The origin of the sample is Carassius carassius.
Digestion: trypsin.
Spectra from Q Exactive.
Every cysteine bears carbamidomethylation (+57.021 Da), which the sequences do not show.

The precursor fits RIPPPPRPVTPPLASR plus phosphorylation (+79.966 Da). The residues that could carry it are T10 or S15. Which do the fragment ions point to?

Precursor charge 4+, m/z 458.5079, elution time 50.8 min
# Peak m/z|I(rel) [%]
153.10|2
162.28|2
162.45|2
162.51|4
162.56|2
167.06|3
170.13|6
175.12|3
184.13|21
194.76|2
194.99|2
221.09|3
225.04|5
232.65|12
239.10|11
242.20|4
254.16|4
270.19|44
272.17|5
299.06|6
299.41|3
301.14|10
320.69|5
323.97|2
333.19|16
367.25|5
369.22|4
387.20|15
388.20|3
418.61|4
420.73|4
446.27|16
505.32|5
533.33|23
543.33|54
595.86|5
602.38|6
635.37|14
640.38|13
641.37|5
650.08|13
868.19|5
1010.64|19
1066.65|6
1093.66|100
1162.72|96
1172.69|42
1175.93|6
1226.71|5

Ion(s) y3 at 333.19, y4 at 446.27 and y5 at 543.33: match for T10, no match for S15. site: T10 | peptide: RIPPPPRPVT(+79.97)PPLASR.

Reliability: confident
Matched peaks:
175.12 y1
184.13 b3(2+)
232.65 b4(2+)
242.20 a2
254.16 int. PR
270.19 b2
272.17 y5(2+)
320.69 y6(2+)
333.19 y3
367.25 b3
446.27 y4
543.33 y5
595.86 b11-98(2+)
635.37 y12-98(2+)
640.38 y6
641.37 b6-17
1010.64 b9
1093.66 b10-98
1172.69 y11-98